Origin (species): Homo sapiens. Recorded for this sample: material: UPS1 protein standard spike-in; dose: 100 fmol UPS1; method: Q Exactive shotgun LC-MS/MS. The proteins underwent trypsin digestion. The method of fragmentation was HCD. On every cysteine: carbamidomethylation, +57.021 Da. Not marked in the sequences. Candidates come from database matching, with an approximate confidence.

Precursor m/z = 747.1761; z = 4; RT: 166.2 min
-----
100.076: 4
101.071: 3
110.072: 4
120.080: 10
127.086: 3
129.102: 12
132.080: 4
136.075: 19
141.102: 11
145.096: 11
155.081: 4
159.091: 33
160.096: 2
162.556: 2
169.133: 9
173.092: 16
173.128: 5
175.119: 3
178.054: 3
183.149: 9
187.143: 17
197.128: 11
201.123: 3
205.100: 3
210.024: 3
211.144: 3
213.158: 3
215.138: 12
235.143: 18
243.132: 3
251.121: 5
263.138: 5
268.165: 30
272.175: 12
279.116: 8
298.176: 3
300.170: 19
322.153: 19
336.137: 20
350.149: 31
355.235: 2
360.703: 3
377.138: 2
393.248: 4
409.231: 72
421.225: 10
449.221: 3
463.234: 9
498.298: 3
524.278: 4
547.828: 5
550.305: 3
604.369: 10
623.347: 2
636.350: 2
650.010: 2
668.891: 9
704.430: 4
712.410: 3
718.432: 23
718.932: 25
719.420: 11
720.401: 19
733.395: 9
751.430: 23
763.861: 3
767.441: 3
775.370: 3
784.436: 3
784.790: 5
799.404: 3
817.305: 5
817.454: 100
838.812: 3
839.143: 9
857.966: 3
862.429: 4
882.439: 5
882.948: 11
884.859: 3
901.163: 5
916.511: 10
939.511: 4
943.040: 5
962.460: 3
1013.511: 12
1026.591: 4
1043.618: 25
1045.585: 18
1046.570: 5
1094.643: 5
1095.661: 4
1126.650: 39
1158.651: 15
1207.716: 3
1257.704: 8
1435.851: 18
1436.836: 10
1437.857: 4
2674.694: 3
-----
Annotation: y1 +R at 175.119, y4 +VYS at 524.278, y5 +V at 623.347, y6 +P at 720.401, y6++ at 360.703, y7 +P at 817.454, y7++ at 409.231, y8 +V at 916.511, y10 +LE at 1158.651, y11 +V at 1257.704, y20++ at 1126.650, y20+++ at 751.430, y22+++ +YV at 838.812, b2 +AT at 173.092, b2-H2O at 155.081, b3-H2O at 268.165, b18-H2O++ at 1026.591, a2 at 145.096, VP-CO internal at 169.133, LS-CO internal at 173.128, PL-CO internal at 183.149, TL-CO internal at 187.143, VP internal at 197.128, LS internal at 201.123, PL internal at 211.144, VL internal at 213.158, TL internal at 215.138, YV-CO internal at 235.143, LE internal at 243.132, YV internal at 263.138, LW-CO internal at 272.175, PLS internal at 298.176, LW internal at 300.170, WY-CO internal at 322.153, WY internal at 350.149, VPPV internal at 393.248, LWY internal at 463.234, immonium Y at 136.075, immonium W at 159.091, immonium W M+1 at 160.096, y22+++ M+1 at 839.143
Rank 1: ATLWYVPLSLKNVDKVLEVPPVVYSR
Confidence in the match: high
Formula: C142H225N33O37 | Calculated monoisotopic mass: 2984.6739 Da | Intensity explained: 61% | Protein: Cytosolic acyl coenzyme A thioester hydrolase (ACOT7, O00154)